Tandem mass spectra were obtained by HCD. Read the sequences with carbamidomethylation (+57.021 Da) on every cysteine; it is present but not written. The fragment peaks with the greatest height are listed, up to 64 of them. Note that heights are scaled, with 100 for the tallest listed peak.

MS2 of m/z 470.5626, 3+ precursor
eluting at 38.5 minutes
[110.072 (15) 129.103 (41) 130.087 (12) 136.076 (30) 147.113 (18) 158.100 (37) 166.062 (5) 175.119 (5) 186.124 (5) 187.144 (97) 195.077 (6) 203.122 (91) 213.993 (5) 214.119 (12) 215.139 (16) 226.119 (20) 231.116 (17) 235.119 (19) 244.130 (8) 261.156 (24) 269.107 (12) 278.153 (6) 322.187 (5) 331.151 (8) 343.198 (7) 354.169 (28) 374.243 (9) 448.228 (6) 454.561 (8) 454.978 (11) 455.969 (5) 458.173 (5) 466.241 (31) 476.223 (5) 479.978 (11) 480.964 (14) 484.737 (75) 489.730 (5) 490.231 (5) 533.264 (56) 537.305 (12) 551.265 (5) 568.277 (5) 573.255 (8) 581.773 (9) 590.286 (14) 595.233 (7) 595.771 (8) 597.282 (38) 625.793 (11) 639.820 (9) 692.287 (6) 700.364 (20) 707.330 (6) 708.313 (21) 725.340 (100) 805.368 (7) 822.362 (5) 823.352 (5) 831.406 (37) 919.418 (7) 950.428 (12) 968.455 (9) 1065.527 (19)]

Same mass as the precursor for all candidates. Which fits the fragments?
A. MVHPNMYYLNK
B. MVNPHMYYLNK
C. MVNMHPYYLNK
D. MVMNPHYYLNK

B (MVNPHMYYLNK). Matches (b and y ions) = 9 for A, 12 for B, 10 for C and 9 for D.

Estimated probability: 99%
What each peak is: y1 (147.113); y2 (261.156); y3 (374.243); y4 (537.305); y5 (700.364); y6 (831.406); y7(2+) (484.737); y8 (1065.527); y8(2+) (533.264); y9(2+) (590.286); y10(2+) (639.820); b2 (231.116); y1-18 (129.103); y1-17 (130.087); y2-17 (244.130); y7-17(2+) (476.223); y9-17(2+) (581.773); a2 (203.122); internal VN-28 (186.124); internal VN (214.119); internal PH (235.119); internal HM (269.107); internal VNPH (448.228); internal MYY (458.173); internal HMYY (595.233); internal PHMYY (692.287); internal PHMYYL (805.368); immonium H (110.072); immonium Y (136.076)